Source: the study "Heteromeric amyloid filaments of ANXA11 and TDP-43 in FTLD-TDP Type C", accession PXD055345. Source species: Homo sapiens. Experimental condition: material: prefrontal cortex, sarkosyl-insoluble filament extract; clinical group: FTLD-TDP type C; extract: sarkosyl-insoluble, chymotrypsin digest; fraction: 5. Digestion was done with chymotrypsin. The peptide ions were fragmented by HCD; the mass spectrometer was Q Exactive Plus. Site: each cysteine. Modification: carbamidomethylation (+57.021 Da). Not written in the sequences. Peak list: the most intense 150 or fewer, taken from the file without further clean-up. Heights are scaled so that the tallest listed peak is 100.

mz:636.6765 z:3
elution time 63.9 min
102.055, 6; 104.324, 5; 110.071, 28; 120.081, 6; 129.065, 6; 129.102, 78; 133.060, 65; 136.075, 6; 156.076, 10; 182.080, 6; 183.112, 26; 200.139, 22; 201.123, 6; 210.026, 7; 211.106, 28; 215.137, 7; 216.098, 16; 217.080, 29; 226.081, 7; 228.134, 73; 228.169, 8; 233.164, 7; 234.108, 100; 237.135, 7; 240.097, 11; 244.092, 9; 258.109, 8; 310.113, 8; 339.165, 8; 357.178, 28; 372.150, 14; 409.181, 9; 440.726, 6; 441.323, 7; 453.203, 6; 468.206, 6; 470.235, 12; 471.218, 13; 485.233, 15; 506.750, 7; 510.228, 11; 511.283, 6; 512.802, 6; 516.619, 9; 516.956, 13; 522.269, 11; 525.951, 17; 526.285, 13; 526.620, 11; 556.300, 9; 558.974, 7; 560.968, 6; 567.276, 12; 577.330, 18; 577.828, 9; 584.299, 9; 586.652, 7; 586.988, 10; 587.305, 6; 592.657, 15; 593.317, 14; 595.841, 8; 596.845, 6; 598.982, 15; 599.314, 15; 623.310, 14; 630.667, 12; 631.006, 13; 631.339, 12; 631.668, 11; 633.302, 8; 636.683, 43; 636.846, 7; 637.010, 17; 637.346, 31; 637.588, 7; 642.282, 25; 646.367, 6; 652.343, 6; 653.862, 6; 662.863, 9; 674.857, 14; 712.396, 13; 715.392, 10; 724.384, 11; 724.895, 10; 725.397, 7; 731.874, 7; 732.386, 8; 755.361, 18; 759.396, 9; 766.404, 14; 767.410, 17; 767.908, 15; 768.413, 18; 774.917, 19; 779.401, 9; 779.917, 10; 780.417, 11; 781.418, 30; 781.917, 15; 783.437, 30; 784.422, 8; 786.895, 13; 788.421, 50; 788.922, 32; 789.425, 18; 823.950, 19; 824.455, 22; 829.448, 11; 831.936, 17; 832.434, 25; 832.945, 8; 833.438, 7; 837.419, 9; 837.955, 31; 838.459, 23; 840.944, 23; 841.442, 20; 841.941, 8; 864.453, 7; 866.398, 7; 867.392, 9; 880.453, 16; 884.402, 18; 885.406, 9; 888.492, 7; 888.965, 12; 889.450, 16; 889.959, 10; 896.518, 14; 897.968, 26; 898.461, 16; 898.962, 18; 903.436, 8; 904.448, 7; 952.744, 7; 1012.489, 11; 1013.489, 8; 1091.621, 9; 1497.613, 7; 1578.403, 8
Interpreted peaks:
ion	m/z
imm(E)	102.055
imm(H)	110.071
y1	133.060
int. VT-H2O	183.112
a2	200.139
int. VT	201.123
b2-NH3	211.106
y2-H2O	216.098
y2-NH3	217.080
int. NE-H2O	226.081
b2	228.134
int. VK	228.169
y2	234.108
int. HV	237.135
int. EQ-H2O	240.097
int. NE	244.092
int. EQ	258.109
int. GDH	310.113
b3-H2O	339.165
b3	357.178
int. NEQ	372.150
int. GDHV	409.181
y4-NH3	453.203
b4-NH3	468.206
y4	470.235
int. NEQV	471.218
b4	485.233
y9++	506.750
b9++	512.802
y15+++	560.968
b5-NH3	567.276
b10++	577.330
b10++ isotope	577.828
b5	584.299
y16+++	598.982
y16+++ isotope	599.314
prec-H2O+++	630.667
prec-H2O+++ isotope	631.006
prec-H2O+++ 2nd isotope	631.339
prec-H2O+++ 3rd isotope	631.668
y6	642.282
b12-NH3++	653.862
y12++	662.863
b6	712.396
y7	755.361
b7-NH3	766.404
y14-H2O++	767.410
y14-H2O++ isotope	767.908
y14-H2O++ 2nd isotope	768.413
b14-NH3++	779.917
b14-NH3++ isotope	780.417
b7	783.437
b14++	788.421
b14++ isotope	788.922
b14++ 2nd isotope	789.425
b15-NH3++	829.448
y15-H2O++	831.936
y15-NH3++	832.434
b15++	837.955
b15++ isotope	838.459
y15++	840.944
y15++ isotope	841.442
y15++ 2nd isotope	841.941
y8-H2O	866.398
y8-NH3	867.392
y8	884.402
y8 isotope	885.406
b16++	888.492
y16-H2O++	888.965
y16-NH3++	889.450
y16-NH3++ isotope	889.959
b8	896.518
y16++	897.968
y9	1012.489
y9 isotope	1013.489
Best match: LNEQVKAIKELGDHVTN, very strong, 99%
Mass error: -1.9 ppm; Bond coverage: 15 of 16; Source protein: Ferritin heavy chain (FTH1, P02794); Location: 139-155; Protein's organism: Homo sapiens; Observed mass: 1907.008 Da